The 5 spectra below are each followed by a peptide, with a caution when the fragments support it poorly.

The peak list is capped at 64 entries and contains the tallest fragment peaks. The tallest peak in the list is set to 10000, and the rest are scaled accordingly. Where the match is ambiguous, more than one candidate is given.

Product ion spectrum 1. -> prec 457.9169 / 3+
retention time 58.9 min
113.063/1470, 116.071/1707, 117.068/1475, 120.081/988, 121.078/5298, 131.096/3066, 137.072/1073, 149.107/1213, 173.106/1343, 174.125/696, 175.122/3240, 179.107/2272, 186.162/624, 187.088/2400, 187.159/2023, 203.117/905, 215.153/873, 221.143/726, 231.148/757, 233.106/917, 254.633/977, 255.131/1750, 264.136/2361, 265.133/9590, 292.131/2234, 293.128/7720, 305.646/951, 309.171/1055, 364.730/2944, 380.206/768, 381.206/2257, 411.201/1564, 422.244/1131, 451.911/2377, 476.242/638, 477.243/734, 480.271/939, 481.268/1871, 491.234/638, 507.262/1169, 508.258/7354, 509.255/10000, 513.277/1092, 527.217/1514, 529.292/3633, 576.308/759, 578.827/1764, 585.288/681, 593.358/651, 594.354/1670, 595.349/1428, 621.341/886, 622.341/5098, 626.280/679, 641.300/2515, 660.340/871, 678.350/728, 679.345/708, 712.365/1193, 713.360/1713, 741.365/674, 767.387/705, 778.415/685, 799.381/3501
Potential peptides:
* QSVE(+14.02)ADINGLRR | 85%
Modified residues: methylation on E4
Calculated monoisotopic mass: 1370.7266 Da
Share of listed intensity explained: 16%
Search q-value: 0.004
Protein: Keratin, type I cytoskeletal 10 (KRT10, P13645)
Taxon: Homo sapiens
Observed mass: 1370.729 Da
Order not shown by the fragments: E4-A5, I7-R11
Peak assignments: 622.341: y_11(2+); 529.292: y_9(2+); 175.122: y_1; 364.730: y_6(2+); 451.911: precursor-H2O(3+); 578.827: y_10(2+); 422.244: y_7(2+); 626.280: b_6-H2O

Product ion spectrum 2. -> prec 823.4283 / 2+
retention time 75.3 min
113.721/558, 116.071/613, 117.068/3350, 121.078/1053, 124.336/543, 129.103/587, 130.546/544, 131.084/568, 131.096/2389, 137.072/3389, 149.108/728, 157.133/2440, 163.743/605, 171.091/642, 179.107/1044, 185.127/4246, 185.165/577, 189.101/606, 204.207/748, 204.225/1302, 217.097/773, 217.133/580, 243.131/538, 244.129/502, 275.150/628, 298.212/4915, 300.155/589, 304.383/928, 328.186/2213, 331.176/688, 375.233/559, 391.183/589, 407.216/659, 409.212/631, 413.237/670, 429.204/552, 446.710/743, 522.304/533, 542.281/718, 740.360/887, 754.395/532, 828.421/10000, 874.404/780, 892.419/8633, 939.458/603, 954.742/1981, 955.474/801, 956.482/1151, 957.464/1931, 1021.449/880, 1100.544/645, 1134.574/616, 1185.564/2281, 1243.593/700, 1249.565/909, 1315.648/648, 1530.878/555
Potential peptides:
* AILVDLEPGTM(+15.99)DSVR(+14.02) | 25%
* AILVDLEPGTM(+15.99)D(+14.02)SVR | 10%
Observed mass: 1644.842 Da
Peak assignments (top candidate): 828.421: y_8-CH4SO; 892.419: y_8; 298.212: b_3; 185.127: b_2; 157.133: a_2; 1185.564: y_11-CH4SO; 328.186: internal LVD; 957.464: y_9-CH4SO; 1249.565: y_11; 1021.449: y_9; 874.404: y_8-H2O; 446.710: y_8(2+); 375.233: y_3

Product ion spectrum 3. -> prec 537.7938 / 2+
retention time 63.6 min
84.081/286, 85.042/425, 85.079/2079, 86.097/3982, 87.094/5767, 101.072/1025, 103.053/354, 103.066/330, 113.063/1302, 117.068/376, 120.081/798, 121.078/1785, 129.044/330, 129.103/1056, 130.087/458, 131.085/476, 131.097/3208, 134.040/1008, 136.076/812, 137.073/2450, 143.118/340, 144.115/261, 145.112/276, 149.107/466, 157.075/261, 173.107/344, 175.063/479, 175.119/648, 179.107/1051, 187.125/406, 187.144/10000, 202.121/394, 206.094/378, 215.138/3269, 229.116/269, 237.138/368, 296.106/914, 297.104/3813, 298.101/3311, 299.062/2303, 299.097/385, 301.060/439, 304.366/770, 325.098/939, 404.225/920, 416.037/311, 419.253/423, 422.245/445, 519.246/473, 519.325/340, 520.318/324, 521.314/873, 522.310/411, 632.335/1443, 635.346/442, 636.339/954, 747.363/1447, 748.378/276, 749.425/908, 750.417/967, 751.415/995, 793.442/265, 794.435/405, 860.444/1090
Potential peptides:
* TLLDID(+14.02)NTR | 50%
* TLLDIDNTR(+14.02) | 10%
Observed mass: 1073.573 Da
Peak assignments (top candidate): 187.144: a_2; 86.097: immonium L/I; 215.138: b_2; 747.363: y_6; 632.335: y_5; 860.444: y_7; 175.119: y_1; 519.246: y_4

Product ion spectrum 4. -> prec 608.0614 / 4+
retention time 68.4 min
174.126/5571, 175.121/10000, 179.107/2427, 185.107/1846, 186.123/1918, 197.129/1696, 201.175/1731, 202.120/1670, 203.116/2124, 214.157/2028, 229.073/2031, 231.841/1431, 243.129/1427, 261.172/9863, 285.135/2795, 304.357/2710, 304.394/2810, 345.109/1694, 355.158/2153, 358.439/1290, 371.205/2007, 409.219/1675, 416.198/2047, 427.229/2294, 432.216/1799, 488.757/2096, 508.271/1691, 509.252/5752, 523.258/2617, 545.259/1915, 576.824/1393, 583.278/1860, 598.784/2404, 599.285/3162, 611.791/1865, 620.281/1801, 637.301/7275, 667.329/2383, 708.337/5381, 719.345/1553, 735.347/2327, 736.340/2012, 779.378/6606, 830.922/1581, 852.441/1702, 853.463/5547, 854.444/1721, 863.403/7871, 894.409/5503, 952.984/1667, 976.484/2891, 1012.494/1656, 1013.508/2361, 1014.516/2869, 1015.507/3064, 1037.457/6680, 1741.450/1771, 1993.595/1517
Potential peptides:
* QLFHPEQLITGKE(+14.02)DAANNYAR | 85%
Modified residues: methylation on E13
Calculated monoisotopic mass: 2428.2135 Da
Share of listed intensity explained: 51%
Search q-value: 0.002
Observed mass: 2428.216 Da
Order not shown by the fragments: Q1-T10, Y19-A20
Peak assignments: 175.121: y_1; 863.403: b_7-NH3; 637.301: y_5; 1037.457: y_9; 779.378: y_7; 509.252: b_4-NH3; 894.409: y_8; 708.337: y_6; 976.484: b_8-NH3; 285.135: internal FH; 523.258: y_4; 735.347: b_6-NH3; 355.158: internal PEQ; 214.157: a_2; 371.205: b_3-H2O; 186.123: internal GK; 611.791: y_11(2+); 583.278: y_10(2+); 620.281: y_5-NH3; 852.441: b_15-H2O(2+); 508.271: b_4-H2O; 409.219: y_3; 1012.494: y_18-NH3(2+); 830.922: y_15-NH3(2+)

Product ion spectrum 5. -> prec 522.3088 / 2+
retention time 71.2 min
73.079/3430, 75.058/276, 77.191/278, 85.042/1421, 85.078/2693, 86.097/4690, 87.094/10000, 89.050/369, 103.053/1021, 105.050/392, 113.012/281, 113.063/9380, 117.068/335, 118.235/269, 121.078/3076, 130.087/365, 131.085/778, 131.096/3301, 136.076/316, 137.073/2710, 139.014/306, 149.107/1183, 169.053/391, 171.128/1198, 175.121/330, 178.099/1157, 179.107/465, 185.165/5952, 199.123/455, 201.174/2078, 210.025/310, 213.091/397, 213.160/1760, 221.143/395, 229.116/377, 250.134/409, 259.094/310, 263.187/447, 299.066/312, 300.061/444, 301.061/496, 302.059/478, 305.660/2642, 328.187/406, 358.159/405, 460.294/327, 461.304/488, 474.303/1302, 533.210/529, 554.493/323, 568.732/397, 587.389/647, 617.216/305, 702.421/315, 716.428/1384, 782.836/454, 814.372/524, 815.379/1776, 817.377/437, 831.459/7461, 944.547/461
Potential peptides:
* VLDELTLAR(+14.02) | 55%
* VLDE(+14.02)LTLAR | 5%
Observed mass: 1042.603 Da
Peak assignments (top candidate): 831.459: y_7; 185.165: a_2; 86.097: immonium L/I; 213.160: b_2; 716.428: y_6; 474.303: y_4; 587.389: y_5; 944.547: y_8; 328.187: b_3; 358.159: internal LDE

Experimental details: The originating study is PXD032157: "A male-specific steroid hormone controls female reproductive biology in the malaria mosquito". The sample material stems from Anopheles gambiae str. PEST. The study asks which steroid hormones control female post-mating biology in Anopheles gambiae and identifies a male-specific ecdysteroid (3D20E) and its activating phosphatase. For proteomics, 15N-labelled virgin females were mated to unlabelled males, and female atria were collected at 3, 12 and 24 hours post-mating, alongside virgin atria and virgin male accessory glands, to identify male ejaculate proteins. Soluble (supernatant) and insoluble (pellet) fractions were analysed separately. The protease used was trypsin. Acquisition: HCD on Q Exactive HF.